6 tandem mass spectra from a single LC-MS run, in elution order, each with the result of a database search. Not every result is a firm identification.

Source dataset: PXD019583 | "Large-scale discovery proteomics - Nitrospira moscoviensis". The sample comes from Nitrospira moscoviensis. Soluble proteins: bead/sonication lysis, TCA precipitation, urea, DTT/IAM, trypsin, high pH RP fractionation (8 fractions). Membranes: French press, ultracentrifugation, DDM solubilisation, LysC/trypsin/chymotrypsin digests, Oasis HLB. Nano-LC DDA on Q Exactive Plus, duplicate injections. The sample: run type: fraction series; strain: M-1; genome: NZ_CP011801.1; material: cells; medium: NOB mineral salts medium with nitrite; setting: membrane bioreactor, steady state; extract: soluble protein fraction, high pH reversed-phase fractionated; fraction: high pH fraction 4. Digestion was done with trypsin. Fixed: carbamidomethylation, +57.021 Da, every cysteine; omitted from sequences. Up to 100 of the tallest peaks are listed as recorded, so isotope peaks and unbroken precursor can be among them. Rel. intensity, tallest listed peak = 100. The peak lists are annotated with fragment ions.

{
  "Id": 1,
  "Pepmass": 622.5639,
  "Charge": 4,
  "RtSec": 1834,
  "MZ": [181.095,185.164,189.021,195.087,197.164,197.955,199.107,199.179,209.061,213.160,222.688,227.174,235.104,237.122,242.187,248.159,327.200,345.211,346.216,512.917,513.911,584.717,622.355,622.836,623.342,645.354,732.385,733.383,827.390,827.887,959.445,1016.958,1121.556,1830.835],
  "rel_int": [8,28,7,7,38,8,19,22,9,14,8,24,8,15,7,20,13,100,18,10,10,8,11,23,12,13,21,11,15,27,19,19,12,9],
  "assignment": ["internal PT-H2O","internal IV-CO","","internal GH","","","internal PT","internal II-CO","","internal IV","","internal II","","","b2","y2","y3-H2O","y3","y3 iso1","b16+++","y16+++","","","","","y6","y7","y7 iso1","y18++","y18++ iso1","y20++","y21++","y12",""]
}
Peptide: KIIVDTYGGHGSHGGGAFSGKDPTK picked at isotope +1
Confidence: probable
Alternative assignments: none

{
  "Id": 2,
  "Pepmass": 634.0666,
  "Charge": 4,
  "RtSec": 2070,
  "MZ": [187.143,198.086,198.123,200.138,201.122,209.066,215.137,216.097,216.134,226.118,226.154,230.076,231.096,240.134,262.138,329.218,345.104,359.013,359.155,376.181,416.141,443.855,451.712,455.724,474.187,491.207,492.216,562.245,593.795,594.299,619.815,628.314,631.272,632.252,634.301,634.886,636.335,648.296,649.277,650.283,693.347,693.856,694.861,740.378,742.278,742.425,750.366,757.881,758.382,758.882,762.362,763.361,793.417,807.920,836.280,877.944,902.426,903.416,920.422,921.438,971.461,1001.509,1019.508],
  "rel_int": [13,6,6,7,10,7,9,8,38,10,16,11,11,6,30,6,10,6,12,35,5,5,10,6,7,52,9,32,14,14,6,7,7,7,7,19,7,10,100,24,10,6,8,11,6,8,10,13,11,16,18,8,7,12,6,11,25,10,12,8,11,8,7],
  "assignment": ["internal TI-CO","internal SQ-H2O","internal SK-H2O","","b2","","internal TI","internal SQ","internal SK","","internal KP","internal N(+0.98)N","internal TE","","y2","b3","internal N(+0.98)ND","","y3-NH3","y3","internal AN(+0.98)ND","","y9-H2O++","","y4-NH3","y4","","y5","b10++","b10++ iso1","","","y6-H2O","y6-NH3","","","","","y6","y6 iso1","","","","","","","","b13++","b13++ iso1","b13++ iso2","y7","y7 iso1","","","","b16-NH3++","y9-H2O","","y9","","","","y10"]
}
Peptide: LSKPCQNKTEISQVGTISAN(+0.98)NDK
Confidence: probable
Alternative assignments: LSKPCQNKTEISQVGTISANN(+0.98)DK [unlikely]
Same sequence; the site is what is uncertain.

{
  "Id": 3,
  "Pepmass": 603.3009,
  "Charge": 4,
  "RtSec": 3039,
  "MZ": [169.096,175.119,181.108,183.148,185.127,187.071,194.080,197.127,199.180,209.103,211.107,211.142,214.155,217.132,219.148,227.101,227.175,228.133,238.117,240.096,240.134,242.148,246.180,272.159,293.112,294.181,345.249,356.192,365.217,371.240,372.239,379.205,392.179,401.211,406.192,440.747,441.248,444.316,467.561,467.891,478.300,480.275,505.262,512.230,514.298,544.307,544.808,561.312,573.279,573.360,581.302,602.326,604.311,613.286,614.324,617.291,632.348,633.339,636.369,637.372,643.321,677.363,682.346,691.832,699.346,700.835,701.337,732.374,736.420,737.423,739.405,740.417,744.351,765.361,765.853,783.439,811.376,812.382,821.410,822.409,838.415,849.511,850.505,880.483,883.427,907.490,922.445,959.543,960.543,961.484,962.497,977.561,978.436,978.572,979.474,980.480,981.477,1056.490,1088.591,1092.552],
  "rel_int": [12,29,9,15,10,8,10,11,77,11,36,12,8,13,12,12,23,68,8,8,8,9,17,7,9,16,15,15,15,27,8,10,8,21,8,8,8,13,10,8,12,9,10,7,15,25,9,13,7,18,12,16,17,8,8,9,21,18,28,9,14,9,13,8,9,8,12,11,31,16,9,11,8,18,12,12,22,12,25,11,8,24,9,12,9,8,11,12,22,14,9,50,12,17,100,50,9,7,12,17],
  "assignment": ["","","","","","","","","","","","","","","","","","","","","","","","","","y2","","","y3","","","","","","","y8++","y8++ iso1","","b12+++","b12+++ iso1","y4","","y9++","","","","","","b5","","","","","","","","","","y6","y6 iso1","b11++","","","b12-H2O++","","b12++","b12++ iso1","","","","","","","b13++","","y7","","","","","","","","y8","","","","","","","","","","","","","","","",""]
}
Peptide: TDKEVERKPSDDEPFSALAFK picked at isotope +1
Confidence: probable
Alternative assignments: none

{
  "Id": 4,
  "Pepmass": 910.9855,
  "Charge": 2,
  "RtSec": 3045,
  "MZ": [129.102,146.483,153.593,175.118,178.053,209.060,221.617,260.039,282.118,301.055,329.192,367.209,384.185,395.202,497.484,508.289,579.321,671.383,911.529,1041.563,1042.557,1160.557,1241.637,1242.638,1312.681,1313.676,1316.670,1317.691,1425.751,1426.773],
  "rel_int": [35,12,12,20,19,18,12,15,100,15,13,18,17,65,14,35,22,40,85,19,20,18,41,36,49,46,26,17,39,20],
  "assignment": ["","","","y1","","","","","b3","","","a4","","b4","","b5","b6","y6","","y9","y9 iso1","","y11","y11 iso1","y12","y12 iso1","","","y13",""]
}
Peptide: SGHLLAAEQLEPIQSAR picked at isotope +1
Confidence: probable
Alternative assignments: none

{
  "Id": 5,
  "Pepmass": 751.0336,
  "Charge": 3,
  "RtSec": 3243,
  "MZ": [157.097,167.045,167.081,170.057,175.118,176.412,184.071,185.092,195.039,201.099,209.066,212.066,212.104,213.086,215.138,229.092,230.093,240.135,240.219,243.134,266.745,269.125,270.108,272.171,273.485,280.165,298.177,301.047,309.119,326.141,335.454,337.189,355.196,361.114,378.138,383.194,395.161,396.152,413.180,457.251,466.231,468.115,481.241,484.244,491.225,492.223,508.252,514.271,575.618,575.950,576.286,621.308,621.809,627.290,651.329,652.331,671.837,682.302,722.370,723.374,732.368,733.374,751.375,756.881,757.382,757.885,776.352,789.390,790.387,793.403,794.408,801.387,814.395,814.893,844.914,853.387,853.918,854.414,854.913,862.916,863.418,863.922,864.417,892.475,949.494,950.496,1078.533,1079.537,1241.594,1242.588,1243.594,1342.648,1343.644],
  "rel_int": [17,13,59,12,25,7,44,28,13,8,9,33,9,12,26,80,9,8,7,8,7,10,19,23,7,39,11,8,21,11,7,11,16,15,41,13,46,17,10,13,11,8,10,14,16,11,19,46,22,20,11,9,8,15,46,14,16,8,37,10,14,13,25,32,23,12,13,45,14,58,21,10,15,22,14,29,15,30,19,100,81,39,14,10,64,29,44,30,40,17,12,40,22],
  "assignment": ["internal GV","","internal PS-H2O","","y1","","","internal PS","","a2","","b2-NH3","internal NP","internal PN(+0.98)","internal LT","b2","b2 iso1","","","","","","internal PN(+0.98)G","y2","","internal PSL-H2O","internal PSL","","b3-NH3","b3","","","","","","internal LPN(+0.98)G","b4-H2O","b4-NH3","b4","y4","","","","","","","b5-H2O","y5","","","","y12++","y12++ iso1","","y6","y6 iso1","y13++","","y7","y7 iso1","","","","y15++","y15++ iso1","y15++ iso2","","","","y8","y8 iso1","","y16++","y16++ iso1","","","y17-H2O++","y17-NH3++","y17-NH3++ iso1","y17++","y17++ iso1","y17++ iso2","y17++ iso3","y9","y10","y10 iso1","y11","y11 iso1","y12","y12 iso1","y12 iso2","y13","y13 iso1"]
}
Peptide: NNPSLPN(+0.98)GLTYEGVAAHGGQPR picked at isotope +1
Confidence: probable
Alternative assignments: none

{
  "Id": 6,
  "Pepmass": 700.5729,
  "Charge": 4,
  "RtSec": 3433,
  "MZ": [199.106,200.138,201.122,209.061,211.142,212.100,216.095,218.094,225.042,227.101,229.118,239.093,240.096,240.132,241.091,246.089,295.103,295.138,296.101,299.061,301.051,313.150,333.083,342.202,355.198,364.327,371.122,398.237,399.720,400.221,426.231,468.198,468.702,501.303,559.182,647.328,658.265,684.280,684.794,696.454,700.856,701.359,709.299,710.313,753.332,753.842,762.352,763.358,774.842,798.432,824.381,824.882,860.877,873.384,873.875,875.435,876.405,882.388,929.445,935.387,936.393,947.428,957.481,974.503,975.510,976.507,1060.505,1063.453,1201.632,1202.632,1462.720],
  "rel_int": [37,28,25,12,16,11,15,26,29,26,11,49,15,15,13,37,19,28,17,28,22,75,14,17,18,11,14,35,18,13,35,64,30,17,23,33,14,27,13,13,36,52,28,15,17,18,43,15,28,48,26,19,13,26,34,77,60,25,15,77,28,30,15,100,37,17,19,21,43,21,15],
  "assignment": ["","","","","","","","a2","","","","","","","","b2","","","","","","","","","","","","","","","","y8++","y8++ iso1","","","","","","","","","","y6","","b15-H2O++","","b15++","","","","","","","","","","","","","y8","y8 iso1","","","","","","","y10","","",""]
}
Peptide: NMGSFKKDDADVGTGIVGAPECGDVMK picked at isotope +1
Confidence: possible
Alternative assignments: none